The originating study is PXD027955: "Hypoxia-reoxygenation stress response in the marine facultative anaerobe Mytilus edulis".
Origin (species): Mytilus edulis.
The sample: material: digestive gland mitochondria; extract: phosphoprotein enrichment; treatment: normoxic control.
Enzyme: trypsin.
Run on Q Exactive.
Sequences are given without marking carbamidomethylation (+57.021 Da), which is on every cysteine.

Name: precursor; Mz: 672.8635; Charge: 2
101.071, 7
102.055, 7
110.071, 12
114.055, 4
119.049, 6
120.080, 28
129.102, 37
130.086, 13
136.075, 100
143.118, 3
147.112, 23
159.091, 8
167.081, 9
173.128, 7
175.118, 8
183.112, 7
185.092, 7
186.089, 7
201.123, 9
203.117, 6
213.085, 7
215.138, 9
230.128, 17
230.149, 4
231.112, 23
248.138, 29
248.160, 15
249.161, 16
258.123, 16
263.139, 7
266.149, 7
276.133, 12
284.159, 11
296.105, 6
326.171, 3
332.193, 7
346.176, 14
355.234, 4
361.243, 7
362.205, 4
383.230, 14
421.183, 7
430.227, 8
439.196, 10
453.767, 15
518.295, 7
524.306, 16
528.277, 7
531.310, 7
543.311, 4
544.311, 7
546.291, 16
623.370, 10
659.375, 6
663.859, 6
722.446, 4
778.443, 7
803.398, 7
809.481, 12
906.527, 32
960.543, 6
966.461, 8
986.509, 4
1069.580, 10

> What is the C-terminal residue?
Lysine [K].

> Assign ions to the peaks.
- a1, 101.071
- F immonium, 120.080
- y1-H2O, 129.102
- y1-NH3, 130.086
- Y immonium, 136.075
- y1, 147.112
- int PS-H2O, 167.081
- int PS, 185.092
- int IT, 215.138
- y2-H2O, 230.149
- a2, 248.138
- y2, 248.160
- b2-H2O, 258.123
- int VY, 263.139
- int PSV-H2O, 266.149
- b2, 276.133
- int PSV, 284.159
- y3, 361.243
- int VVY, 362.205
- int PSVV, 383.230
- b3-H2O, 421.183
- b3, 439.196
- y8²⁺, 453.767
- y4, 524.306
- int PSVVY, 546.291
- y5, 623.370
- int PSVVYI, 659.375
- parent-H2O²⁺, 663.859
- y6, 722.446
- b7-H2O, 803.398
- y7, 809.481
- y8, 906.527
- b8-H2O, 966.461
- y9, 1069.580

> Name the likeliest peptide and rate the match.
QFYPSVVYITK
Est. probability: 99%
Other possibilities: nothing close

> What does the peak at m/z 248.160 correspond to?
At m/z 248.160 the ion is y2, which denotes the last 2 residues (TK), charge 1+.

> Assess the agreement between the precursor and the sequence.
The calculated value is m/z 672.8635, and the resulting error is -0.1 ppm.

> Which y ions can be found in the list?
y1, y2, y3, y4, y5, y6, y7, y8 and y9.

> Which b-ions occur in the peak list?
b2 and b3.